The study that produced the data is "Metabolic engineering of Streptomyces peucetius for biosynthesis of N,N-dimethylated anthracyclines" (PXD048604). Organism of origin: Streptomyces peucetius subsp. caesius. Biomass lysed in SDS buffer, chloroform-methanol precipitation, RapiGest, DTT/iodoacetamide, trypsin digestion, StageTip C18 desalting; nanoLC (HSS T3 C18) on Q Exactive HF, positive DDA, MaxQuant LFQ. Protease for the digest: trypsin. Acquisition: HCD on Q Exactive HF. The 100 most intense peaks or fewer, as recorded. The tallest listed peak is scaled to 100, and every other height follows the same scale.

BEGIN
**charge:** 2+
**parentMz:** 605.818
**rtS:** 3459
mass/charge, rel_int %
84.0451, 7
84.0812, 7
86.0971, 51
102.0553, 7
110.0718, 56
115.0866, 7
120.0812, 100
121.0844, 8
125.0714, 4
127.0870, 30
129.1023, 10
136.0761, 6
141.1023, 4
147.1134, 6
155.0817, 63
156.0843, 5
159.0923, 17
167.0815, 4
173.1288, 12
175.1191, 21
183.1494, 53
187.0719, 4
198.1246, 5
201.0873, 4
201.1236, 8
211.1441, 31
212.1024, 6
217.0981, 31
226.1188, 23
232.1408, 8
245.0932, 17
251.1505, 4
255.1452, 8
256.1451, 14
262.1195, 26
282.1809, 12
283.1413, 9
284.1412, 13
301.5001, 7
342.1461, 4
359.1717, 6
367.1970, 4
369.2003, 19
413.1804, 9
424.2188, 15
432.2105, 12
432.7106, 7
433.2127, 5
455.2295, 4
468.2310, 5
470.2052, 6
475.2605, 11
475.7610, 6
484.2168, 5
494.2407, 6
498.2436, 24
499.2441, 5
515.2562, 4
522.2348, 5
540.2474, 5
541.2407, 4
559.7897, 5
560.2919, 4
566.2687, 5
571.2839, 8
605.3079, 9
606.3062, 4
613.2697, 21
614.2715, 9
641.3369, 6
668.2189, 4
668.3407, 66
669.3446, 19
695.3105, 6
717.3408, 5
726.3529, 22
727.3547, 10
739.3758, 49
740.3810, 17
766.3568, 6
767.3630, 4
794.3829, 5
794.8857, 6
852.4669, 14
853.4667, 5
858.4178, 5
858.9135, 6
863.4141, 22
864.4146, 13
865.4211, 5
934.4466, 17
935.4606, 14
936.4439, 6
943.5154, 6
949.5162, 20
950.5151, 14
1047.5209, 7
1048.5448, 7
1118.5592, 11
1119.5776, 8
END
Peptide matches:
* FNPLAPFGGYK | 99%
Modified residues: none; Formula: C60H83N13O14; Calculated mass: 1209.6182 Da; Matched intensity: 38%; Bond coverage: 8 of 10; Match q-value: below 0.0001; Source protein: Aldehyde dehydrogenase family protein (OGH68_07245, A0ABY6I2S5); Position in protein: 430-440
Assignments:
* 120.0812 = immonium F
* 668.3407 = y6
* 86.0971 = immonium L/I
* 739.3758 = y7
* 262.1195 = b2
* 949.5162 = y9
* 669.3446 = y6 13C
* 740.3810 = y7 13C
* 245.0932 = b2-NH3
* 424.2188 = y4
* 852.4669 = y8
* 950.5151 = y9 13C
* 282.1809 = PLA internal
* 475.2605 = y9 2+
* 129.1023 = y1-H2O
* 571.2839 = y5
* 121.0844 = immonium F 13C
* 84.0812 = immonium K-NH3
* 136.0761 = immonium Y
* 359.1717 = b3
* 147.1134 = y1
* 475.7610 = y9 2+ 13C
* 522.2348 = PFGGY internal
* 853.4667 = y8 13C
* 455.2295 = b4-NH3
* 367.1970 = y3
* 342.1461 = b3-NH3